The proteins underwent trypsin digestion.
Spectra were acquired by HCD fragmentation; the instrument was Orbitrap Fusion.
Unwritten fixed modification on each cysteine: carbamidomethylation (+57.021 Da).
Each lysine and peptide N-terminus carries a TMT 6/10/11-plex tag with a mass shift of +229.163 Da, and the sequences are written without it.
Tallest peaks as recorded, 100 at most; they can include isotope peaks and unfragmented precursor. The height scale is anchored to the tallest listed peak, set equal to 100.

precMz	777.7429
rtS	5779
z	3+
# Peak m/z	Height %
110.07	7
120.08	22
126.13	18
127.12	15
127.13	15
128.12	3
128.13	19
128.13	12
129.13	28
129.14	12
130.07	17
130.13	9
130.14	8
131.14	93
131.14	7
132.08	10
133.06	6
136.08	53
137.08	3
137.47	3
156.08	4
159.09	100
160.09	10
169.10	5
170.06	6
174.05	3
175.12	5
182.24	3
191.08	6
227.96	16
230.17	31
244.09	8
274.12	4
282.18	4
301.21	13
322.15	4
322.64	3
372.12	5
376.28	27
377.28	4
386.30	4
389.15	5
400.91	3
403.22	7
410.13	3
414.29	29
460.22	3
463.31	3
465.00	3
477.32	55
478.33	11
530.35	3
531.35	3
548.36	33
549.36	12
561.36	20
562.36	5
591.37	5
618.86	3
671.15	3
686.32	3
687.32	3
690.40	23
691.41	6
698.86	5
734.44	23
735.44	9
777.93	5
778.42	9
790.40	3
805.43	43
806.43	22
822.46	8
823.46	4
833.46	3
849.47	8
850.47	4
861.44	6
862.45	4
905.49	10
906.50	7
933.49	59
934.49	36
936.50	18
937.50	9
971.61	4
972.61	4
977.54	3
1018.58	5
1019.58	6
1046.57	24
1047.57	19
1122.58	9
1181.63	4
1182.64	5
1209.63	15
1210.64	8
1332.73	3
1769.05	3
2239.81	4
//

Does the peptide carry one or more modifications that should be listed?
No, none to report.

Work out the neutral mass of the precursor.
2330.207 Da, which is the difference m/z − 1.00728 multiplied by 3.

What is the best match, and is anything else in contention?
AIFEDQLYWSDWATK
Confidence: 99%

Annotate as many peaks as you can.
120.08 [immonium F], 126.13 [tag reporter], 127.12 [tag reporter], 127.13 [tag reporter], 128.12 [tag reporter], 128.13 [tag reporter], 128.13 [tag reporter], 129.13 [tag reporter], 129.14 [tag reporter], 130.13 [tag reporter], 130.14 [tag reporter], 131.14 [tag reporter], 131.14 [tag reporter], 136.08 [immonium Y], 137.08 [immonium Y iso1], 159.09 [immonium W], 160.09 [immonium W iso1], 230.17 [cleaved tag], 244.09 [DQ internal], 274.12 [WS internal], 301.21 [b(1)], 376.28 [y(1)], 377.28 [y(1) iso1], 386.30 [a(2)], 389.15 [WSD internal], 414.29 [b(2)], 477.32 [y(2)], 478.33 [y(2) iso1], 530.35 [y(3)-H2O], 548.36 [y(3)], 549.36 [y(3) iso1], 561.36 [b(3)], 562.36 [b(3) iso1], 690.40 [b(4)], 691.41 [b(4) iso1], 734.44 [y(4)], 735.44 [y(4) iso1], 805.43 [b(5)], 806.43 [b(5) iso1], 849.47 [y(5)], 850.47 [y(5) iso1], 905.49 [a(6)], 906.50 [a(6) iso1], 933.49 [b(6)], 934.49 [b(6) iso1], 936.50 [y(6)], 937.50 [y(6) iso1], 1018.58 [a(7)], 1019.58 [a(7) iso1], 1046.57 [b(7)], 1047.57 [b(7) iso1], 1122.58 [y(7)], 1181.63 [a(8)], 1182.64 [a(8) iso1], 1209.63 [b(8)], 1210.64 [b(8) iso1]

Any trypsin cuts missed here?
None were missed.

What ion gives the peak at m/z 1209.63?
m/z 1209.63 = b(8); the first 8 residues (AIFEDQLY), charge 1+.